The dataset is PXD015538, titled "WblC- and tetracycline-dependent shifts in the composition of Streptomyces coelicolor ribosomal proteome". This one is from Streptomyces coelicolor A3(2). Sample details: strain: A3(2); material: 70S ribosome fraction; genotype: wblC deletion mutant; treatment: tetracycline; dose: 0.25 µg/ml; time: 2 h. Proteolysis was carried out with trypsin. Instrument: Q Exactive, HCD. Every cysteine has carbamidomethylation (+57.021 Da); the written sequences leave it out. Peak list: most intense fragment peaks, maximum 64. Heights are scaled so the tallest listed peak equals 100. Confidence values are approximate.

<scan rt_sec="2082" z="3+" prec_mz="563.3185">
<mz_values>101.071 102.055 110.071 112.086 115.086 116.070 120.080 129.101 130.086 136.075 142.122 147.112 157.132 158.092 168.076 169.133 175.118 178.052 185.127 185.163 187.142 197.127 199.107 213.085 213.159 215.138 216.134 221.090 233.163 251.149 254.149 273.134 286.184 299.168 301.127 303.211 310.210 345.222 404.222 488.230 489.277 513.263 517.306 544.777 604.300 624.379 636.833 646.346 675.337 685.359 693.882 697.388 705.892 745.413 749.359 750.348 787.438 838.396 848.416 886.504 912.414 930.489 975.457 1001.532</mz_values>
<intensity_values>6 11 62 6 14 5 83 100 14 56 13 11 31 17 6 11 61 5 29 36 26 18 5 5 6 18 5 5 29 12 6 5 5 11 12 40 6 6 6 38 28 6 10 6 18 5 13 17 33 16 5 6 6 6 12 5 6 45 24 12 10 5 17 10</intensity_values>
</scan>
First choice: FIQGLKAANVEVDRK
ID confidence: high, 99%
Formula: C75H126N22O22
Theoretical neutral mass: 1686.9417 Da
Mass error: -4.8 ppm
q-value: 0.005
Measured neutral mass: 1686.934 Da
Peak labels: 101.07 (imm Q), 102.06 (imm E), 112.09 (imm R-NH3), 120.08 (imm F), 129.10 (y1-H2O), 130.09 (y1-NH3), 147.11 (y1), 233.16 (a2), 286.18 (y2-NH3), 299.17 (int. IQG), 303.21 (y2), 517.31 (y4), 646.35 (y5), 705.89 (y13-NH3(2+)), 745.41 (y6), 930.49 (y8), 1001.53 (y9)